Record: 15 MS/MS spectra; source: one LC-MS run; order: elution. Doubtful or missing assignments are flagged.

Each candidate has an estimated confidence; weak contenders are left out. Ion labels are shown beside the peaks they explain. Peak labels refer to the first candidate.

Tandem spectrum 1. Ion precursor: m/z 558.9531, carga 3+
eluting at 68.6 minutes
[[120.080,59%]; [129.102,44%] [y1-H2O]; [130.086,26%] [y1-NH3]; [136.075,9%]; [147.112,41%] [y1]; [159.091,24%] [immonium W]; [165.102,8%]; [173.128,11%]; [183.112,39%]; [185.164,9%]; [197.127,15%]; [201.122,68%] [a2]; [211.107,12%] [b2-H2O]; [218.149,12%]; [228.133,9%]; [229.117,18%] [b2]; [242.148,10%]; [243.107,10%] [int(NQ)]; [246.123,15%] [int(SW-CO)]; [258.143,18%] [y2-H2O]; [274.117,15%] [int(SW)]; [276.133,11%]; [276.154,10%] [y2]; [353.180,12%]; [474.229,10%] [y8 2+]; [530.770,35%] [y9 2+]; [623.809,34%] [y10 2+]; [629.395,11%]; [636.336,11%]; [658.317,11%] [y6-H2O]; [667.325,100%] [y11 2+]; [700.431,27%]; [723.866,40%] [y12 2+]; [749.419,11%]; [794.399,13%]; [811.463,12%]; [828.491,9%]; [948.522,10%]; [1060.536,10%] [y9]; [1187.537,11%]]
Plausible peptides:
  EVISWLDRNQSAEK 99%
Modified residues: none; Calculated mass: 1673.8373 Da; Bond coverage: 7 of 13; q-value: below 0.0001; Order taken from the database: E1-V2, D7-A12

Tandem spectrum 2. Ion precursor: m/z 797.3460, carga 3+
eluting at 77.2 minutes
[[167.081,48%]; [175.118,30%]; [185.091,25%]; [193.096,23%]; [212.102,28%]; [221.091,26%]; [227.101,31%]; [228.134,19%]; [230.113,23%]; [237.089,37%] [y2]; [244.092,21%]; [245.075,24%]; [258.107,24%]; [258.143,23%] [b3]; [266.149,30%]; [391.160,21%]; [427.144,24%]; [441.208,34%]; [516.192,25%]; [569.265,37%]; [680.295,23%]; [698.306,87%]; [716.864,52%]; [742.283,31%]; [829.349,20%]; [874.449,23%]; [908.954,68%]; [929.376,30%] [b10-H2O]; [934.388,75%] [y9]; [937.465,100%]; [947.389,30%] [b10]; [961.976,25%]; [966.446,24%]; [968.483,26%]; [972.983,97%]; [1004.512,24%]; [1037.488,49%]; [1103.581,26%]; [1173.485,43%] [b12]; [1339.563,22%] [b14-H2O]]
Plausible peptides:
  SGISSPSDESPEPSVPASGQQEMS 60%

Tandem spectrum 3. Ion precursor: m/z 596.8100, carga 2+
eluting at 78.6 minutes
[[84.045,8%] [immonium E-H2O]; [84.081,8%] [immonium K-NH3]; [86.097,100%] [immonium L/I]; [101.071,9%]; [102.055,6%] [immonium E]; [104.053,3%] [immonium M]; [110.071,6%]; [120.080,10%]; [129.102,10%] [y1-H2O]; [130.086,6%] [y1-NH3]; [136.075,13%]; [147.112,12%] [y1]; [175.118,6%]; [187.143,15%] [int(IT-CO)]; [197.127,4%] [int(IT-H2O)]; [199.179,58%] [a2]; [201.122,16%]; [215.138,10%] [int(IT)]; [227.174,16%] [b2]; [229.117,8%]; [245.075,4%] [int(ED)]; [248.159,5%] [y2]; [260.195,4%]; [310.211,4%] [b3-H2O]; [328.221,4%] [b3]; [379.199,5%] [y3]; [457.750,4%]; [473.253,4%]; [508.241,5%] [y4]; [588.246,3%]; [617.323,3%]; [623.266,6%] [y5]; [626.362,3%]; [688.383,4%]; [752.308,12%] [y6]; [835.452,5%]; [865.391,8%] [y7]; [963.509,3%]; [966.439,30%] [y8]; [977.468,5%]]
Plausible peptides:
  LITLEDEMTK 99%
Modified residues: none; Calculated mass: 1191.6057 Da; Bond coverage: 8 of 9; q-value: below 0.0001; Order taken from the database: none

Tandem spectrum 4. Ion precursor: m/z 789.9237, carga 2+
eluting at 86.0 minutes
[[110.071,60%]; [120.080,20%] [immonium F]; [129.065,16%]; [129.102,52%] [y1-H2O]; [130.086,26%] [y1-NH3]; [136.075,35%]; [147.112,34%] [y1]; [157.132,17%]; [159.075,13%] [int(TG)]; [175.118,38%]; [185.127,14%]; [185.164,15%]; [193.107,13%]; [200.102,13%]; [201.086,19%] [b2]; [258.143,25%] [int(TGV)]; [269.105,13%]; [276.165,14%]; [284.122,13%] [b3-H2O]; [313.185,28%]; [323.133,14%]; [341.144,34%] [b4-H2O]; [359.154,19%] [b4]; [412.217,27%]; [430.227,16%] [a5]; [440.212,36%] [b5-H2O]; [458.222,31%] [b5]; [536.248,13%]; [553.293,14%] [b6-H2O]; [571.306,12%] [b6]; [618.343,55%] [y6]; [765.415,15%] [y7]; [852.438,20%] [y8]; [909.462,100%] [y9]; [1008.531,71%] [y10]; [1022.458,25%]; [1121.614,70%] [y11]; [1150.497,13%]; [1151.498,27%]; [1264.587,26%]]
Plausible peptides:
  EATGVIVGSFPTSSVK 99%
Modified residues: none; Calculated mass: 1577.8301 Da; Bond coverage: 9 of 15; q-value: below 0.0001; Order taken from the database: E1-A2, T3-G4, P11-V15

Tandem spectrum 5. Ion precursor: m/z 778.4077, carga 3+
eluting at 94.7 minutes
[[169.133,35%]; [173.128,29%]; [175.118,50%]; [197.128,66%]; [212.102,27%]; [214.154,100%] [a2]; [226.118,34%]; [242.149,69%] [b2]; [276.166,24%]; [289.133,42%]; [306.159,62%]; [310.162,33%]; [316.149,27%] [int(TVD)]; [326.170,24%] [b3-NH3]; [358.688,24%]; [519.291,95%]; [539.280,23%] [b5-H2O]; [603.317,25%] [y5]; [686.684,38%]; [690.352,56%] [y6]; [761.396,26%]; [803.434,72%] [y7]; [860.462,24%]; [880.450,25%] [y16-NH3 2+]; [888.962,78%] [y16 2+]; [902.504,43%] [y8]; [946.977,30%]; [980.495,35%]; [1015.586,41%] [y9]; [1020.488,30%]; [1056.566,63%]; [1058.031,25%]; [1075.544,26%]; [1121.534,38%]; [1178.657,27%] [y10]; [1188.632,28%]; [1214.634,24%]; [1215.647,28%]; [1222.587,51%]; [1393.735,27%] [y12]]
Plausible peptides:
  QITVDPNTANTYLVLSGENRK 90%
Modified residues: none; Calculated mass: 2332.2023 Da; Bond coverage: 9 of 20; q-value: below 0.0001; Order taken from the database: Q1-I2, T3-D5, P6-A9, N10-T11, G17-K21

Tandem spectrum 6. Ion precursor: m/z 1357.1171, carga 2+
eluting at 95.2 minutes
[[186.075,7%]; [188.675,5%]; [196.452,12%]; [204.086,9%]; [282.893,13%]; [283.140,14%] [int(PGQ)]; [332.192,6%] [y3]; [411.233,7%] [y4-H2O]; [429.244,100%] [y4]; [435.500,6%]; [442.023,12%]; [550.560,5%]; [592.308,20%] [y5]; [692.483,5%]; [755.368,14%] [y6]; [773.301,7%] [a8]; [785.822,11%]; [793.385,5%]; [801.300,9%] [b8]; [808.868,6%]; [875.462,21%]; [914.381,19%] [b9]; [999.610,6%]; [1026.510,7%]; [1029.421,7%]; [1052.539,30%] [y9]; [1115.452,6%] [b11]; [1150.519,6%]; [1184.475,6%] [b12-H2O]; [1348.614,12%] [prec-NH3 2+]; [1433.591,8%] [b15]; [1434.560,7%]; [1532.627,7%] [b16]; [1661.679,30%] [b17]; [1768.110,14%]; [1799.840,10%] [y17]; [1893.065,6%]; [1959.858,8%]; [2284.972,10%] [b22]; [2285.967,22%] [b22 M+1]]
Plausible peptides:
  MGGEAMSHLNSSSGSVEPSLYYPGQK 90%
Modified residues: none; Calculated mass: 2712.2160 Da; Bond coverage: 10 of 25; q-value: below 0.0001; Order taken from the database: M1-H8, N10-S11, S12-S15, P18-L20, G24-K26

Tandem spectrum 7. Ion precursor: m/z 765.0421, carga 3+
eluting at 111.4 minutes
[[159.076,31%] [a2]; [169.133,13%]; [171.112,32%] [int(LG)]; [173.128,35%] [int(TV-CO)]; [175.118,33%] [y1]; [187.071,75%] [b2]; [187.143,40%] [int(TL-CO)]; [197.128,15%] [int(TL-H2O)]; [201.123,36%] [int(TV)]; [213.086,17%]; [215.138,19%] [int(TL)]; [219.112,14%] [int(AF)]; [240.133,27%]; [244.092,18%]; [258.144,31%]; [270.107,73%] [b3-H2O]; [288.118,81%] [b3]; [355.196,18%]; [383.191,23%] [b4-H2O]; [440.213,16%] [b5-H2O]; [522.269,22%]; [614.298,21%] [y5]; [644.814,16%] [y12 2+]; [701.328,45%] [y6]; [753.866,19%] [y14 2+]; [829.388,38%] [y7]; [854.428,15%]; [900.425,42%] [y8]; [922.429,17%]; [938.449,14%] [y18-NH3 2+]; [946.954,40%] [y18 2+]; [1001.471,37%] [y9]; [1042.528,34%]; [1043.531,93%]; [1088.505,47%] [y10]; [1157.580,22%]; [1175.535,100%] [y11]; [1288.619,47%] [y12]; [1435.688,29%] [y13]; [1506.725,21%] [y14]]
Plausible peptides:
  GETLGETVAFLSSTAQSSSQHR 99%
Modified residues: none; Calculated mass: 2292.0982 Da; Bond coverage: 14 of 21; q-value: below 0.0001; Order taken from the database: G1-E2, G5-V8, S18-H21

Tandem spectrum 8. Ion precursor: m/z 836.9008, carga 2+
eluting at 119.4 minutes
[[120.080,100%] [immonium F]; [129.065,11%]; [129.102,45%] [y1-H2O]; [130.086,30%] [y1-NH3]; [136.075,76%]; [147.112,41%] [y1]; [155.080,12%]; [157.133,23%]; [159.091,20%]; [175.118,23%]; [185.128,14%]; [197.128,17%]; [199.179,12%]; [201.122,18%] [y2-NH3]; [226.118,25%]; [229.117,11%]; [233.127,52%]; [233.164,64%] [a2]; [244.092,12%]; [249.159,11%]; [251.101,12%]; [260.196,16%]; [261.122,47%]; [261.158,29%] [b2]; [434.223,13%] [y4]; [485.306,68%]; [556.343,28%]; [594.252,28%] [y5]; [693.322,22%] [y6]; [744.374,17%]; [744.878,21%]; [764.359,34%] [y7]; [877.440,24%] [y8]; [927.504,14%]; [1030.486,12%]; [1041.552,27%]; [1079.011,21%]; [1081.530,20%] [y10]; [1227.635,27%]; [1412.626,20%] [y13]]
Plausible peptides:
  FLTDDGFLAVC[Carbamidomethyl]SEAK 99%
Modified residues: carbamidomethylation on C11; Calculated mass: 1671.7814 Da; Bond coverage: 8 of 14; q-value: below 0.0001; Order taken from the database: F1-L2, T3-D5, G6-F7, S12-A14
Likely also present: ALPYWNEEIAPQIK, 2+, precursor 836.44. Ions: b2 185.128, y2 260.196, y4 485.306, y5 556.343, y9 1041.552, y10 1227.635

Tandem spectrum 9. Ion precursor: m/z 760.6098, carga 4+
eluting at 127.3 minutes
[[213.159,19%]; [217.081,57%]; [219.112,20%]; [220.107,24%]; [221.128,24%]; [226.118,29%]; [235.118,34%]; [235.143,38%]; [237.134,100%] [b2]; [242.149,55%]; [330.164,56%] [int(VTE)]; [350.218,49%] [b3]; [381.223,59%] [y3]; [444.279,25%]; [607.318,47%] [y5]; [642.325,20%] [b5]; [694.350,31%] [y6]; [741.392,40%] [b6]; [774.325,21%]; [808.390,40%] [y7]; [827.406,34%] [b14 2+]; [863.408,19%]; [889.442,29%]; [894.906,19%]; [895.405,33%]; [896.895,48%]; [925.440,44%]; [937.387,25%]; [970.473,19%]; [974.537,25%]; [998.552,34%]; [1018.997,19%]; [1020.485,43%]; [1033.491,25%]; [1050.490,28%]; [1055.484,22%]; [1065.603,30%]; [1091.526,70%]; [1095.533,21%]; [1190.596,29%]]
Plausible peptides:
  VHIYEVVTEAPHFMPC[Carbamidomethyl]SSFNSPEPHK 90%
Modified residues: carbamidomethylation on C16; Calculated mass: 3038.4055 Da; Bond coverage: 9 of 25; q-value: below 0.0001; Order taken from the database: V1-H2, Y4-E5, V7-M14, P15-F19, P22-E23, P24-K26

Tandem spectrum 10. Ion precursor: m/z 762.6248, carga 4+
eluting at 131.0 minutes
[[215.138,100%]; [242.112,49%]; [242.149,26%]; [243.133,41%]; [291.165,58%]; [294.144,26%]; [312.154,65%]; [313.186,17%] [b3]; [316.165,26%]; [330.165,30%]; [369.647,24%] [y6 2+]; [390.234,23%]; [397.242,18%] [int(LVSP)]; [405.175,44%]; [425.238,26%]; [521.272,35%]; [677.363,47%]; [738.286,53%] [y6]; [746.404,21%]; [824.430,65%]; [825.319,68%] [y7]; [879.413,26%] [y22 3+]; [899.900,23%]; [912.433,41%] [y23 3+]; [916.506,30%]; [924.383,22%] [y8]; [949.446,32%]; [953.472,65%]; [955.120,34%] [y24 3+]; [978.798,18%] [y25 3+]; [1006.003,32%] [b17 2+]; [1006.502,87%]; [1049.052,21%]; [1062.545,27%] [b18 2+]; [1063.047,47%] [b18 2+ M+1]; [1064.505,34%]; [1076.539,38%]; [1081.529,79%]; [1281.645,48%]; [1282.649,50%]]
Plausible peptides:
  LAQVLDDDERIRDQLETLVSPSC[Carbamidomethyl]SC[Carbamidomethyl]K 90%
Modified residues: carbamidomethylation on C23 and carbamidomethylation on C25; Calculated mass: 3046.4699 Da; Bond coverage: 8 of 25; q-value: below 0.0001; Order taken from the database: L5-T17, P21-K26
Likely also present: EISIQEFGVMVSGK, 2+, precursor 762.39. Ions: b2 243.133, y3 291.165, b3 330.165, y4 390.234, y5 521.272, y7 677.363, y8 824.430, y9 953.472, y10 1081.529, y12 1281.645

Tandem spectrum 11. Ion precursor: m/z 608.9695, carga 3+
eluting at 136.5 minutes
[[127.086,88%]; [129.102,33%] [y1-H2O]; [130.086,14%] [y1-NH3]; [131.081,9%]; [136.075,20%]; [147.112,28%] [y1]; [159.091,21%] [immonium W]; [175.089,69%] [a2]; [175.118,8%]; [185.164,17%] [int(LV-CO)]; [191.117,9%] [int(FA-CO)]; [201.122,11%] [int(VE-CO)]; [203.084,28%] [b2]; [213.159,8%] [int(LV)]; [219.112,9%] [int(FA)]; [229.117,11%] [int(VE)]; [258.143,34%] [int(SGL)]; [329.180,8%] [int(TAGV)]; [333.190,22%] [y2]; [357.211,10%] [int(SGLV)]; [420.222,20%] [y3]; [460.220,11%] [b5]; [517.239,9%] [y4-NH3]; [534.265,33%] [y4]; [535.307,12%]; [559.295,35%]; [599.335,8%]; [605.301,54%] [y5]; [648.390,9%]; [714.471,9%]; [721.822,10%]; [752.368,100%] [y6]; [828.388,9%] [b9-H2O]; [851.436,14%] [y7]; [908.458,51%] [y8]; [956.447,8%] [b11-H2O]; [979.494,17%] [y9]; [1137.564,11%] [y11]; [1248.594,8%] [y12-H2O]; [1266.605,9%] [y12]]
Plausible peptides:
  AMSGLVEGTAGVFANSWK 99%
Modified residues: none; Calculated mass: 1823.8876 Da; Bond coverage: 13 of 17; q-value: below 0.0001; Order taken from the database: A1-M2, S3-L5, G8-T9

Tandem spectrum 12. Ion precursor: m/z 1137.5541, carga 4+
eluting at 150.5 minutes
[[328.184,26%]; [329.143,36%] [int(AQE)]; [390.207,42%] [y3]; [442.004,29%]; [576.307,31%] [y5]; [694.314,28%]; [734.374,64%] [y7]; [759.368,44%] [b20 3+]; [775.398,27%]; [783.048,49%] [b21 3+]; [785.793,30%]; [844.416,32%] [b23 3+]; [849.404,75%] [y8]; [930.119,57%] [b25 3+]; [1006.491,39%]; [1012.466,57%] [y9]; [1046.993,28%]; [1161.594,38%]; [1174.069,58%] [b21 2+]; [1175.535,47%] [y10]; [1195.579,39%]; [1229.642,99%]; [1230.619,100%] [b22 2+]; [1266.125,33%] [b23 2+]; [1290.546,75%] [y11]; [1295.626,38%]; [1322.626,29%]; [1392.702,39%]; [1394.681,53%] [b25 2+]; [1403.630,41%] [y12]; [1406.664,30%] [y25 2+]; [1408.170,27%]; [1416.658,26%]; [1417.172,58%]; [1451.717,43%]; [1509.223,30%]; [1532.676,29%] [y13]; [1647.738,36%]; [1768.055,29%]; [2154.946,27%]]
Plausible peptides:
  KHEAFESDLAAHQDRVEQIAAIAQELNELDYYDSASVNTR 90%
Modified residues: none; Calculated mass: 4546.1637 Da; Bond coverage: 15 of 39; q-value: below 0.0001; Order taken from the database: K1-R15, V16-A20, Q24-E25, L26-N27, S34-A35, S36-V37, N38-R40

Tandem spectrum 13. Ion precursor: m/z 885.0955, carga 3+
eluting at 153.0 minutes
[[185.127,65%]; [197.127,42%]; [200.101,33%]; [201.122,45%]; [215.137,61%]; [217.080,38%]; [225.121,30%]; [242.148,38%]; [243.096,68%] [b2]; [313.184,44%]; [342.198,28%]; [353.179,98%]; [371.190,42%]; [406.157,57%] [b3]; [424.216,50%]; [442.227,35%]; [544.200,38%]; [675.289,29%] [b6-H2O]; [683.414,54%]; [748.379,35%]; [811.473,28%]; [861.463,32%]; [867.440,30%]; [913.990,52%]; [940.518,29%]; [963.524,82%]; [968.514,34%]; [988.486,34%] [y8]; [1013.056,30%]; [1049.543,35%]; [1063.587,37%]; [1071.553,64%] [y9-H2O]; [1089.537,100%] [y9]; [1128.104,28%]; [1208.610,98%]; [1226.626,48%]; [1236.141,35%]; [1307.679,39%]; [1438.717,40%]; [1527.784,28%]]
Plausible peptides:
  [Acetyl]-AEYSSLLSDLSENITNEDLEQLK 60%

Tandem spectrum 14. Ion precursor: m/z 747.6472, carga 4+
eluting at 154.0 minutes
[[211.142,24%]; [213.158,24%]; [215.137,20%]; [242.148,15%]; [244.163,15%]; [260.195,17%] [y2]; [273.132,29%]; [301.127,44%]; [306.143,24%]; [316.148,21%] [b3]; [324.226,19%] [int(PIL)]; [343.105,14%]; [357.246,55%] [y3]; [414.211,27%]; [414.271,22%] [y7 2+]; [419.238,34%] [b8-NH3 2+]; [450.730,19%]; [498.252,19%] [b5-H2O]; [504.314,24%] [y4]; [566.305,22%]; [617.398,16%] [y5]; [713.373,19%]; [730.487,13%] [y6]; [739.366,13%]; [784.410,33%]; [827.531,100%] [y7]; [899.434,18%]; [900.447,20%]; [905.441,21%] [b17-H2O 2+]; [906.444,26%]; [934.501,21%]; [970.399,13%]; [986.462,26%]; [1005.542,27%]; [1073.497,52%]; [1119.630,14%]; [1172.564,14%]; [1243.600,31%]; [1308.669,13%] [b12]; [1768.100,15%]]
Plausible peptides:
  DVTLSIKPETHSPGMFSWFPILFPLK 90%
Modified residues: none; Calculated mass: 2986.5667 Da; Bond coverage: 8 of 25; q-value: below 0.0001; Order taken from the database: D1-T3, L4-S12, P13-F19, L25-K26

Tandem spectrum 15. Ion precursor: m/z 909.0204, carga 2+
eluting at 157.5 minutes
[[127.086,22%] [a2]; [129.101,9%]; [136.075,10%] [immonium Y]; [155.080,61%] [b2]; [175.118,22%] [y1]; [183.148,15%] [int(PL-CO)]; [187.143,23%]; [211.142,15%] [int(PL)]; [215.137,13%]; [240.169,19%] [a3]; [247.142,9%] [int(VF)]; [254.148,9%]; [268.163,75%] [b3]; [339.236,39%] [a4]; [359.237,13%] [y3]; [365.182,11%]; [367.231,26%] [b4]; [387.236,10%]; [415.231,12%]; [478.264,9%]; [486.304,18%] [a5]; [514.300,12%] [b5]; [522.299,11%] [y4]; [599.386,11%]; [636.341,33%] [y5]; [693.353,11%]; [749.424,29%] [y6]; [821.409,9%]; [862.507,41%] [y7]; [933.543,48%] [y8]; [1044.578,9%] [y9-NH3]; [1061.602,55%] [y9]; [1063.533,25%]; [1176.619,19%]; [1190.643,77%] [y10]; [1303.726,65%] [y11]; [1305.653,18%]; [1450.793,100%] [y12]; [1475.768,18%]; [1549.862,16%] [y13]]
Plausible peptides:
  GPLVFLEQALINYALR 99%
Modified residues: none; Calculated mass: 1816.0247 Da; Bond coverage: 13 of 15; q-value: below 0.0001; Order taken from the database: G1-P2, A14-L15
Likely also present: TLQGLEIELQSQLSMK, 2+, precursor 909.49. Ions: b2 215.137, y3 365.182, y4 478.264, y6 693.353, y7 821.409, y9 1063.533, y10 1176.619, y11 1305.653, y13 1475.768

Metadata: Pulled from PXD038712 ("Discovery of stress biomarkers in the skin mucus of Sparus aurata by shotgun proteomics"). The sample comes from Sparus aurata. Digest: trypsin. Note that the instrument was Q Exactive.